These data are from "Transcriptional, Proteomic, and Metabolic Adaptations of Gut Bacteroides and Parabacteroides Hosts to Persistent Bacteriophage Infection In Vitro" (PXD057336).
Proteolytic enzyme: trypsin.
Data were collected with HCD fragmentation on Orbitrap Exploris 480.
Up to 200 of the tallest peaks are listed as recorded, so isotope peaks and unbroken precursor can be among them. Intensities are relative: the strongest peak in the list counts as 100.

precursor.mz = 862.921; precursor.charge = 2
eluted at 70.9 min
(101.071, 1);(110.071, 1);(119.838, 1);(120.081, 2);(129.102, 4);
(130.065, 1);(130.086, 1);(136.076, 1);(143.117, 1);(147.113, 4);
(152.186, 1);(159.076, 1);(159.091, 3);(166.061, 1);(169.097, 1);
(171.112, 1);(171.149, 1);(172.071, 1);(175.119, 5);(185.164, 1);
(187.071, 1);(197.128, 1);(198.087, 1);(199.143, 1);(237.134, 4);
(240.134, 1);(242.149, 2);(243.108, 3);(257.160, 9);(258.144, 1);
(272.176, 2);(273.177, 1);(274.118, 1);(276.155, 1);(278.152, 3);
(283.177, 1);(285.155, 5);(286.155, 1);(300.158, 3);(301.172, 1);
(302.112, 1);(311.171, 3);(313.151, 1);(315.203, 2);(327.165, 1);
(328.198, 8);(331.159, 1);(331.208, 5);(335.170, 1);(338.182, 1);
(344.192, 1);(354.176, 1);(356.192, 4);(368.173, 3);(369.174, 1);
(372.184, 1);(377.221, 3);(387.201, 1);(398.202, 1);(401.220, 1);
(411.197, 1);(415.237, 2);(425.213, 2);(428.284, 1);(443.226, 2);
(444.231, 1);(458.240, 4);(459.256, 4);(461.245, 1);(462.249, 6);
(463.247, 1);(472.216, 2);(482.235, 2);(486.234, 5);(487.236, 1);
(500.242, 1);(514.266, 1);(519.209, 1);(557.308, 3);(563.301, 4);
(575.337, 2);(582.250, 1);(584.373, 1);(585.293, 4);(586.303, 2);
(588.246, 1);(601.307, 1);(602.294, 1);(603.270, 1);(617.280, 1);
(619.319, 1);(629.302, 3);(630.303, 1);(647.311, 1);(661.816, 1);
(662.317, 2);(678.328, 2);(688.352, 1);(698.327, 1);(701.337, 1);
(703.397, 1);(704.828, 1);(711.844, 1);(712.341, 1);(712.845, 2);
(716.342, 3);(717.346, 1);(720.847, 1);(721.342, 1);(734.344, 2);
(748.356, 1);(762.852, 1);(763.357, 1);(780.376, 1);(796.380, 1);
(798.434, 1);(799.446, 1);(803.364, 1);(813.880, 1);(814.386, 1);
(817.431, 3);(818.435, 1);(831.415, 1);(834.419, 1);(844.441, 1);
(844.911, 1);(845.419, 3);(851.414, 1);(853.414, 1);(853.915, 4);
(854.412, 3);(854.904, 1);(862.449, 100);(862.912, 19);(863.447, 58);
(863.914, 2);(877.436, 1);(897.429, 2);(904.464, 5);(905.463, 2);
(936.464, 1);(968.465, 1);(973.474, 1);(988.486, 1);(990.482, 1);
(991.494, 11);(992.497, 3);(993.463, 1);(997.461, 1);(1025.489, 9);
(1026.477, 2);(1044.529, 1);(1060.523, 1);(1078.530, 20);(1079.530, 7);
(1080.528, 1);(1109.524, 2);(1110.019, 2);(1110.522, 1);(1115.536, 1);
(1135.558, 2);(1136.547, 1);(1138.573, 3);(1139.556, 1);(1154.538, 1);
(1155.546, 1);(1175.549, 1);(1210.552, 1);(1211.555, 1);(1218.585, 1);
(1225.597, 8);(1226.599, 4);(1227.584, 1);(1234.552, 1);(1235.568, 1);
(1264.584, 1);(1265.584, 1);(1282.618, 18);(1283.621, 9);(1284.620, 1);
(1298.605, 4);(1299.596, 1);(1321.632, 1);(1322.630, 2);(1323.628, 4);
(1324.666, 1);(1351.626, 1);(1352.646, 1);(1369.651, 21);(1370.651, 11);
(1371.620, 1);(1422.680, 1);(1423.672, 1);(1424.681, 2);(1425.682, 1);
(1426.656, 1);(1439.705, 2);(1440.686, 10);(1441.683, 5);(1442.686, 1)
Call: GGGLASGFSSSNQIMGVR (high, 99%)
Mods: none
Formula: C71H117N23O25S
Calculated mass: 1723.8312 Da
Intensity explained: 38%
Order not shown by the fragments: G16-V17
What each peak is: 1369.651 = y13, 1078.530 = y10, 1282.618 = y12, 1370.651 = y13 isotope, 991.494 = y9, 1440.686 = y14, 1283.621 = y12 isotope, 257.160 = y2-NH3, 328.198 = a5, 1225.597 = y11, 1079.530 = y10 isotope, 462.249 = y4, 175.119 = y1, 904.464 = y8, 285.155 = b4, 1441.683 = y14 isotope, 331.208 = y3, 1226.599 = y11 isotope, 356.192 = b5, 853.915 = parent-H2O++, 992.497 = y9 isotope, 716.342 = b9-H2O, 629.302 = b8-H2O, 854.412 = parent-H2O++ isotope, 817.431 = y7, 243.108 = internal NQ, 575.337 = y5, 425.213 = b6-H2O, 120.081 = imm(F), 482.235 = b7-H2O, 443.226 = b6, 242.149 = internal QI, 712.845 = y14-H2O++ 2nd isotope, 905.463 = y8 isotope, 734.344 = b9, 703.397 = y6, 172.071 = b3, 818.435 = y7 isotope, 1284.620 = y12 2nd isotope, 101.071 = imm(Q), 717.346 = b9-H2O isotope, 1080.528 = y10 2nd isotope, 647.311 = b8, 1422.680 = y14-H2O, 500.242 = b7, 619.319 = a8, 171.112 = internal GL, 712.341 = y14-H2O++ isotope, 338.182 = b5-H2O, 1423.672 = y14-H2O isotope, 720.847 = y14++, 487.236 = internal NQIM, 1442.686 = y14 2nd isotope, 401.220 = internal IMGV, 1060.523 = y10-H2O, 143.117 = internal GL-CO, 444.231 = b6 isotope, 803.364 = b10-H2O, 721.342 = y14++ isotope, 711.844 = y14-H2O++, 630.303 = b8-H2O isotope
Probably co-isolated: GTTAIM[+15.9949]FC[+57.0215]NTANLPAK (2+, m/z 863.42): 147.113 = y1, 159.076 = b2, 315.203 = y3, 331.159 = b4, 428.284 = y4, 988.486 = y9, 1135.558 = y10